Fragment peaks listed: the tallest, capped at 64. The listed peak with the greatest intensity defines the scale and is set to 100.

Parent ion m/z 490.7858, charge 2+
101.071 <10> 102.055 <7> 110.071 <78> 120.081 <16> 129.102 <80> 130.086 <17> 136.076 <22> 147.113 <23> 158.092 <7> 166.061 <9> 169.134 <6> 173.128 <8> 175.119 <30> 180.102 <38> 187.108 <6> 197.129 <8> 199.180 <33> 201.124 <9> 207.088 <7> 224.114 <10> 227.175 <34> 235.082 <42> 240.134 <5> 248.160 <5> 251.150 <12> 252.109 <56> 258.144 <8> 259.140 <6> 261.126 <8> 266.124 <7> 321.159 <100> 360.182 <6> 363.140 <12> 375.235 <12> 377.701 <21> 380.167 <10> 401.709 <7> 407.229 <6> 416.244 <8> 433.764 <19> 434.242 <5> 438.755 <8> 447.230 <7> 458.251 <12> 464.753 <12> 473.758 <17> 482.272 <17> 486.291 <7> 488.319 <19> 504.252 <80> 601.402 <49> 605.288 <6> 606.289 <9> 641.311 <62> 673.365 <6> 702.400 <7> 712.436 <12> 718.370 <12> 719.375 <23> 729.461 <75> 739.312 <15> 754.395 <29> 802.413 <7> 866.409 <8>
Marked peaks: 175.12 y1 | 375.24 y3 | 488.32 y4 | 601.40 y5 | 729.46 y6 | 433.76 y7 2+ | 252.11 b2 | 380.17 b3 | 158.09 y1-NH3 | 259.14 y2-NH3 | 712.44 y6-NH3 | 235.08 b2-NH3 | 363.14 b3-NH3 | 224.11 a2 | 482.27 p-NH3 2+ | 101.07 Q immonium | 110.07 H immonium
Candidates:
- NHQLIVTR - confident, 99%
Calculated monoisotopic mass: 979.5563 Da
Precursor mass error: +0.7 ppm
Intensity explained: 35%
Backbone bonds with an ion: 6 of 7
Neutral mass: 979.557 Da

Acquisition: Species listed for the study: Homo sapiens and Mycobacterium tuberculosis H37Rv. Sample conditions: material: exhaled breath condensate; extract: total protein, trypsin digest. Digestion was done with trypsin. The instrument was Q Exactive HF-X.